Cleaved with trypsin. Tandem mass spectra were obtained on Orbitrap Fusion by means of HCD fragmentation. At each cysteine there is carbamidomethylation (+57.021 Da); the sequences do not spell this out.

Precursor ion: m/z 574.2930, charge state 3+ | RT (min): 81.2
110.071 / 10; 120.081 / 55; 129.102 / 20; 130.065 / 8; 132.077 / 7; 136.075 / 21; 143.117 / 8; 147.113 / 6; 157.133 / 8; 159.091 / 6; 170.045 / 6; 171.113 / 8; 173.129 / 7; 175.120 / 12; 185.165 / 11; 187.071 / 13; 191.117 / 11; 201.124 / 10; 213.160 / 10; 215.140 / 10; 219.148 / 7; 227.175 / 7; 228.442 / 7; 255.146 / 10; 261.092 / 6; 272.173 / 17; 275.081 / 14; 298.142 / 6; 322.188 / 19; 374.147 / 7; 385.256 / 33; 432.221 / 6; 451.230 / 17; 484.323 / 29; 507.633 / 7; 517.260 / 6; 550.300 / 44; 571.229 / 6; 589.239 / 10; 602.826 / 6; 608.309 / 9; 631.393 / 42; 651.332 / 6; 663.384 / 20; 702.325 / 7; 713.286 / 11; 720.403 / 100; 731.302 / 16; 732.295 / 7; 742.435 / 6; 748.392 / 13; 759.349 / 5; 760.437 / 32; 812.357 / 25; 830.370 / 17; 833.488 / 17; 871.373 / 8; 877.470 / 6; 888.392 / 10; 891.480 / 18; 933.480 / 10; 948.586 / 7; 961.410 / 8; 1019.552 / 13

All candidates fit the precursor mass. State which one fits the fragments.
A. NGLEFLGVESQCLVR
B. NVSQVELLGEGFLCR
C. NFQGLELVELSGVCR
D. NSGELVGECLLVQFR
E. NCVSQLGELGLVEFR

Choice E, NCVSQLGELGLVEFR. Compare the matched b and y ions: 1 for A, 1 for B, 1 for C, 2 for D and 14 for E.

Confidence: 0.99
Explained peaks: 120.081 [immonium F]; 175.120 [y1]; 275.081 [b2]; 322.188 [y2]; 374.147 [b3]; 451.230 [y3]; 550.300 [y4]; 571.229 [b5-H2O]; 589.239 [b5]; 663.384 [y5]; 702.325 [b6]; 720.403 [y6]; 759.349 [b7]; 833.488 [y7]; 871.373 [b8-NH3]; 888.392 [b8]; 1019.552 [y9]